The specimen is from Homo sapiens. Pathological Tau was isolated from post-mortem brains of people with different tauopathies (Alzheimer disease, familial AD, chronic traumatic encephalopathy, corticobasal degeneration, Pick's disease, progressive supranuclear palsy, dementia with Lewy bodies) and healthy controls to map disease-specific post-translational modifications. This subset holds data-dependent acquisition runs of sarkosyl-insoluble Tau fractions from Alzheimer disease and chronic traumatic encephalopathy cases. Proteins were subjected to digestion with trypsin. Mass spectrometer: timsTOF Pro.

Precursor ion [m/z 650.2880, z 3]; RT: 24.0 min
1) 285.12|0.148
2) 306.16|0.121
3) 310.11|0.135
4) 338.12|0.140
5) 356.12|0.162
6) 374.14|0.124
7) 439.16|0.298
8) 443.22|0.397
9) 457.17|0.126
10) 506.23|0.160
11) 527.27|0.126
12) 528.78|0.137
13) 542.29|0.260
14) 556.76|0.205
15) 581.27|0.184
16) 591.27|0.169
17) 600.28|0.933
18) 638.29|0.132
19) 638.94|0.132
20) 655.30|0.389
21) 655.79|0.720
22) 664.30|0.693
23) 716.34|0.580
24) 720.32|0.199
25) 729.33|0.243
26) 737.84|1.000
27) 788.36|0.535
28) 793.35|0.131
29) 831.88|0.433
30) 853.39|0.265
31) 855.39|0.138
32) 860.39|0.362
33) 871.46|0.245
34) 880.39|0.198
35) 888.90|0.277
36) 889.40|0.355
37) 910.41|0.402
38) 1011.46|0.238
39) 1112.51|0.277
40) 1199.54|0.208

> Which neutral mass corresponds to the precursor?
Using (m/z − 1.00728) × 3, the mass is 1947.842 Da.

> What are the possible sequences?
GDGGSTFQSTTGHC[Propionamide]VHMR - very strong, 99%

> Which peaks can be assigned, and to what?
306.16: y2 | 356.12: b5-H2O | 443.22: y3 | 457.17: b6-H2O | 506.23: y8^2 | 542.29: y4 | 556.76: y9^2 | 591.27: y10-H2O^2 | 600.28: y10^2 | 655.30: y11-H2O^2 | 655.79: y11-NH3^2 | 664.30: y11^2 | 716.34: y5 | 729.33: y12-NH3^2 | 737.84: y12^2 | 788.36: y13^2 | 831.88: y14^2 | 853.39: y6 | 860.39: y15^2 | 880.39: y16-NH3^2 | 888.90: y16^2 | 889.40: y16^2 isotope | 910.41: y7 | 1011.46: y8 | 1112.51: y9 | 1199.54: y10

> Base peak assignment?
The ion observed at m/z 737.84 is y12^2. It represents the last 12 residues (FQSTTGHCVHMR), charge 2+.

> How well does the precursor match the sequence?
The expected m/z is 650.2845, making the error +5.4 ppm.

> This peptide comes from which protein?
Heterogeneous nuclear ribonucleoprotein H (HNRNPH1, P31943), residues 277 to 294.

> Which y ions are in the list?
y2, y3, y4, y5, y6, y7, y8, y9, y10, y11, y12, y13, y14, y15 and y16.